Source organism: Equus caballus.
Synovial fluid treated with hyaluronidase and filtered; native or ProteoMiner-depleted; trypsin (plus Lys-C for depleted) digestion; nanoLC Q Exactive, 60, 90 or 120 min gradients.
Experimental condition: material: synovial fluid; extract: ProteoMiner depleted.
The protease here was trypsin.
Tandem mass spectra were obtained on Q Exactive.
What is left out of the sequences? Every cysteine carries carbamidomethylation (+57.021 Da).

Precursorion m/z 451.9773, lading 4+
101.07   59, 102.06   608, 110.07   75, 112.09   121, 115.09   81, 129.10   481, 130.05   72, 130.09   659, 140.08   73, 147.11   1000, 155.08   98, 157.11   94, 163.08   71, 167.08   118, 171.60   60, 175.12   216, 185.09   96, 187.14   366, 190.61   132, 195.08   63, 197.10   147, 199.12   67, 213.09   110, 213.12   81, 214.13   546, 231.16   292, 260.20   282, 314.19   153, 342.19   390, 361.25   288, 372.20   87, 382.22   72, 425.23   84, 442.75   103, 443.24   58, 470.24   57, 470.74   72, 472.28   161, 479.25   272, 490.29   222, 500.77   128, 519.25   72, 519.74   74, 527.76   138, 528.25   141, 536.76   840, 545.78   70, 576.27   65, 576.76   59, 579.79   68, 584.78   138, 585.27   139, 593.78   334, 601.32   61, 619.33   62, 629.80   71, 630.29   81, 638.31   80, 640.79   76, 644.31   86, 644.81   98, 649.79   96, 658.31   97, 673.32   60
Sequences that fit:
  RGQTSGRVDDNEETIK, near certain
Mods: none
Chemical formula: C71H121N25O30
Monoisotopic mass: 1803.8711 Da
Explained intensity: 73%
Bonds covered: 12 of 15
Labelled peaks: 101.07: imm. Q | 102.06: imm. E | 112.09: imm. R-17 | 129.10: y1-18 | 130.09: y1-17 | 147.11: y1 | 163.08: b3-17^2+ | 171.60: b3^2+ | 197.10: b2-17 | 213.12: b4-18^2+ | 214.13: b2 | 260.20: y2 | 314.19: a3 | 342.19: b3 | 361.25: y3 | 372.20: b7^2+ | 425.23: b4-18 | 443.24: b4 | 470.24: b9-18^2+ | 470.74: b9-17^2+ | 472.28: y4-18 | 479.25: b9^2+ | 490.29: y4 | 527.76: b10-18^2+ | 528.25: b10-17^2+ | 536.76: b10^2+ | 584.78: b11-18^2+ | 585.27: b11-17^2+ | 593.78: b11^2+ | 601.32: y5-18 | 619.33: y5 | 629.80: y11-17^2+ | 638.31: y11^2+ | 649.79: b12-17^2+ | 658.31: b12^2+ | 673.32: y12-17^2+